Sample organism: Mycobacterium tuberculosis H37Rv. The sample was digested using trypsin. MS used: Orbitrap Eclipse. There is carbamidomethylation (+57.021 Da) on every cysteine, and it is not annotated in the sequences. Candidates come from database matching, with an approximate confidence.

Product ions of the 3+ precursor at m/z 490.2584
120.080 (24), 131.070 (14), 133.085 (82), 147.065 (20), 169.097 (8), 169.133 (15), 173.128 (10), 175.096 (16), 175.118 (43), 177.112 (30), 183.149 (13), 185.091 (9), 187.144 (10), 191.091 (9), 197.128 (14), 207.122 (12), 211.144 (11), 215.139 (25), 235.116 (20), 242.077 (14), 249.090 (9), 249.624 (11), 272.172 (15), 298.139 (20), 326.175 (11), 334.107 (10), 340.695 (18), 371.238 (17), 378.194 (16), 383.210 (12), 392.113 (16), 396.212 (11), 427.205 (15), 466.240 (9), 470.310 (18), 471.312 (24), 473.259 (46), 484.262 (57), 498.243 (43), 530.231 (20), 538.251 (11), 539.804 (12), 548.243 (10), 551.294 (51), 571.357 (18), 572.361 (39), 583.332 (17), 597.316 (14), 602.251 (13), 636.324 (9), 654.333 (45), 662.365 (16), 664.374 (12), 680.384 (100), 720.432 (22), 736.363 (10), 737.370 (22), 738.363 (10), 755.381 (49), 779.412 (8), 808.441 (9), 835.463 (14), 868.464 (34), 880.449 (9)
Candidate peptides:
1. ADM[Oxidation]LTLQPVTAHR (confidence 99%)
Calculated mass: 1467.7504 Da
Precursor mass error: +2.0 ppm
Backbone bonds with an ion: 7 of 12
Protein match: Molybdopterin molybdenumtransferase 2 (moaE2, P9WJQ5)
Position in protein: 83-95
Organism: Mycobacterium tuberculosis
Precursor neutral mass: 1467.753 Da
Residues whose order the peaks leave open: A1-M3, L4-T5, T10-H12
Fragment annotation:
120.080 24 none
131.070 14 none
133.085 82 none
147.065 20 none
169.097 8 none
169.133 15 none
173.128 10 none
175.096 16 none
175.118 43 y1
177.112 30 none
183.149 13 none
185.091 9 none
187.144 10 none
191.091 9 none
197.128 14 none
207.122 12 none
211.144 11 none
215.139 25 none
235.116 20 none
242.077 14 none
249.090 9 none
249.624 11 none
272.172 15 none
298.139 20 none
326.175 11 none
334.107 10 b3
340.695 18 y6^2+
371.238 17 none
378.194 16 none
383.210 12 none
392.113 16 none
396.212 11 y7-NH3^2+
427.205 15 none
466.240 9 none
470.310 18 none
471.312 24 none
473.259 46 none
484.262 57 y4
498.243 43 none
530.231 20 b5-H2O
538.251 11 none
539.804 12 none
548.243 10 b5
551.294 51 none
571.357 18 none
572.361 39 none
583.332 17 y5
597.316 14 none
602.251 13 none
636.324 9 none
654.333 45 none
662.365 16 none
664.374 12 none
680.384 100 y6
720.432 22 none
736.363 10 none
737.370 22 none
738.363 10 none
755.381 49 none
779.412 8 none
808.441 9 y7
835.463 14 none
868.464 34 none
880.449 9 none
Further peaks fit a co-eluting peptide: M[Oxidation]EDPILTGVAHDR [z=3] - b3 392.113, y3 427.205, y4 498.243, b5 602.251, y6 654.333, y7 755.381, y8 868.464